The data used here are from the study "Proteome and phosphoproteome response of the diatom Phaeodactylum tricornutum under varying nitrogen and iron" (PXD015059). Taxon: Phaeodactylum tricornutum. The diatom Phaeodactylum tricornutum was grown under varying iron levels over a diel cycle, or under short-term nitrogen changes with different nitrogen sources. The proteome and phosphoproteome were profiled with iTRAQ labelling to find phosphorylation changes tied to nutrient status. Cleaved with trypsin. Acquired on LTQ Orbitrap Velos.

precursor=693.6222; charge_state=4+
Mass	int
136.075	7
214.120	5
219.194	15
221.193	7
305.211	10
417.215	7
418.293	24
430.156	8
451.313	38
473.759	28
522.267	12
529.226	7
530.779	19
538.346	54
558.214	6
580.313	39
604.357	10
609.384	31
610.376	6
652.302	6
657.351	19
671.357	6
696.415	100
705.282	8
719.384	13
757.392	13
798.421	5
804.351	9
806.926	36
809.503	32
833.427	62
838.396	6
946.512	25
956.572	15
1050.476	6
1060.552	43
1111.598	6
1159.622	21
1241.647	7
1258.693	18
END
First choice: [+304.2054]-LGEDNINVVEGNEQFISASK[+304.2054]
Confidence: secure, 99%
Could also be: none close
Modifications: an iTRAQ 8-plex tag on the N-terminus and an iTRAQ 8-plex tag on K20 | Error: -0.1 ppm | Cleavages seen: 14 of 19 | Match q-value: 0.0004 | Protein: Serine protease 1 (PRSS1, P00760) | Location: 73-92 | Protein's organism: Bos taurus | Neutral mass: 2770.460 Da | Order taken from the database: G2-E3, E10-Q14
Interpreted peaks: {"451.31": "y1 +K[+304.2054]", "538.35": "y2 +S", "609.38": "y3 +A", "696.42": "y4 +S", "809.50": "y5 +I", "956.57": "y6 +F", "757.39": "y11++", "806.93": "y12++ +V", "418.29": "b1 +[+304.2054]-L", "604.36": "b3 +GE", "719.38": "b4 +D", "833.43": "b5 +N", "946.51": "b6 +I", "1060.55": "b7 +N", "1159.62": "b8 +V", "1258.69": "b9 +V", "798.42": "y12-NH3++", "1241.65": "b9-NH3", "430.16": "internal-EGNE", "305.21": "tag ion"}